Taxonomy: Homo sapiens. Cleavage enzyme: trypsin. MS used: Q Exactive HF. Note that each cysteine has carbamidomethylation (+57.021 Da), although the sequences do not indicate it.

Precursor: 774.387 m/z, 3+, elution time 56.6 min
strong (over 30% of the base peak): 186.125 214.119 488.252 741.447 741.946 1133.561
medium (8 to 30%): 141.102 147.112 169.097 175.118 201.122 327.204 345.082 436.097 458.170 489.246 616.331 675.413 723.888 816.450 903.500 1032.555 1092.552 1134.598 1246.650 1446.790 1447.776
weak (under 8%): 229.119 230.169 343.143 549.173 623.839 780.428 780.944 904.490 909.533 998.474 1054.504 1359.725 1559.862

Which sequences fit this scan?
1. NVLDCCISLLTESSLKPTDR, probability 0.99

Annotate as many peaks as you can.
175.12: y(1); 186.13: a(2); 201.12: internal-IS; 214.12: b(2); 327.20: b(3); 488.25: y(4); 549.17: internal-LDCC; 616.33: y(5); 623.84: y(11)++; 723.89: y(13)++; 780.43: y(14)++; 816.45: y(7); 903.50: y(8); 1054.50: y(18)++; 1133.56: y(10); 1246.65: y(11); 1359.73: y(12); 1446.79: y(13); 1559.86: y(14)